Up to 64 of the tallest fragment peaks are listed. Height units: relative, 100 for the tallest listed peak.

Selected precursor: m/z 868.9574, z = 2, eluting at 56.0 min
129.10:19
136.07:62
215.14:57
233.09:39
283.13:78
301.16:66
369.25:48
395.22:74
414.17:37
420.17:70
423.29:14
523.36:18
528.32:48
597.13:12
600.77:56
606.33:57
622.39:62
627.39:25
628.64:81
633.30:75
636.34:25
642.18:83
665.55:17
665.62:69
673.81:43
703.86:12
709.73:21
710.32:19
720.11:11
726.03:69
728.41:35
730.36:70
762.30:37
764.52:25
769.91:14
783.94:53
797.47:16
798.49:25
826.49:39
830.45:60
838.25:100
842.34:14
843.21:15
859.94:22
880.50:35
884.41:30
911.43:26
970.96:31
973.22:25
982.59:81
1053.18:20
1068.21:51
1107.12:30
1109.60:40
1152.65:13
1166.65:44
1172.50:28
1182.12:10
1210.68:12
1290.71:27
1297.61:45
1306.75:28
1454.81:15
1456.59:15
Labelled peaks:
ion	m/z
y_2 +TY	283.13
y_3 +M	414.17
y_7	911.43
b_4	423.29
b_6 +GF	627.39
b_9 +AGA	826.49
b_11 +PW	1109.60
b_12 +T	1210.68
b_14 +LM	1454.81
a_9	798.49
parent-H2O++	859.94
Y immonium	136.07
Assignment: VPLIGFAGAPWTLMTY
Conf.: 0.85
Formula: C85H125N17O20S
Calculated mass: 1735.9008 Da
Bond coverage: 7 of 15
Protein: Uroporphyrinogen decarboxylase (UROD, P06132)
Location: 149-164
Taxon: Homo sapiens
Specificity: one end was not made by the enzyme
Residues the ladder does not order: V1-I4, G5-F6, A7-A9, P10-W11, T15-Y16

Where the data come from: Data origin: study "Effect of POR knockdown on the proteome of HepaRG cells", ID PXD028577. The material is from Homo sapiens. The sample: strain: HepaRG; material: differentiated HepaRG cells. The proteins underwent trypsin digestion. Instrument | 6550 iFunnel Q-TOF LC/MS.